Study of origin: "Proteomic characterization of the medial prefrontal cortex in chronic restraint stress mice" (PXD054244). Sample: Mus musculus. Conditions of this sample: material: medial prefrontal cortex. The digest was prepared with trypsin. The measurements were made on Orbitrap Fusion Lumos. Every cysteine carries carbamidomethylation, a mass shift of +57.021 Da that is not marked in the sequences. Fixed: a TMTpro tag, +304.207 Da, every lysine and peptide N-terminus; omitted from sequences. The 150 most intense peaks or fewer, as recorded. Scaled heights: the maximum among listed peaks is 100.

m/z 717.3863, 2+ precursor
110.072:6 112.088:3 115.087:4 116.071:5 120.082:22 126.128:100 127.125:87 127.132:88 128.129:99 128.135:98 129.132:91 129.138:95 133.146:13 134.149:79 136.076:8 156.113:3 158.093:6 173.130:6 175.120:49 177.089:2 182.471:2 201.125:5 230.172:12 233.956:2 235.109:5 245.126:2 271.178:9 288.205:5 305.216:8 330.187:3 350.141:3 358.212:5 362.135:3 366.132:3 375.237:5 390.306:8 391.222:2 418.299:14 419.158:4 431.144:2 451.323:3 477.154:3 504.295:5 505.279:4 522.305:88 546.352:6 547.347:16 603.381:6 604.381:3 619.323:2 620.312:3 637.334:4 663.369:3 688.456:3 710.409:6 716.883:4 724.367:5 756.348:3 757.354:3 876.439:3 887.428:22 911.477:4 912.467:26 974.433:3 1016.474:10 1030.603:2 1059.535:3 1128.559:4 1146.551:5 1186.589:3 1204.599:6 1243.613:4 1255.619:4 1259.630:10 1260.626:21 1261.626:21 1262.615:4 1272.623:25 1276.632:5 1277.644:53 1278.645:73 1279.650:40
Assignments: 112.09 -> immonium R-NH3, 120.08 -> immonium F, 126.13 -> reporter, 127.13 -> reporter, 127.13 -> reporter, 128.13 -> reporter, 128.14 -> reporter, 129.13 -> reporter, 129.14 -> reporter, 133.15 -> reporter, 134.15 -> reporter, 136.08 -> immonium Y, 158.09 -> y(1)-NH3, 173.13 -> SI-CO internal, 175.12 -> y(1), 201.13 -> SI internal, 235.11 -> FS internal, 271.18 -> y(2)-NH3, 288.21 -> y(2), 305.22 -> whole tag, 358.21 -> y(3)-NH3, 366.13 -> YSD internal, 375.24 -> y(3), 390.31 -> a(1), 418.30 -> b(1), 504.30 -> y(4)-H2O, 505.28 -> y(4)-NH3, 522.31 -> y(4), 547.35 -> b(2), 619.32 -> y(5)-H2O, 620.31 -> y(5)-NH3, 637.33 -> y(5), 710.41 -> b(3), 724.37 -> y(6), 887.43 -> y(7), 912.47 -> b(5), 1016.47 -> y(8), 1059.54 -> b(6), 1128.56 -> b(7)-H2O
Proposed sequence: LEYSDFSIR - firm, 99%
PTMs: only the fixed ones
Formula: C59[13C]7H101N13[15N]2O20
Precursor mass error: +4.0 ppm
Intensity explained: 74%
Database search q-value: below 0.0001
Source protein: Acylphosphatase-2 (Acyp2, P56375)
Protein positions: 97-105
Taxon: Mus musculus
Neutral mass: 1432.758 Da
Order taken from the database: none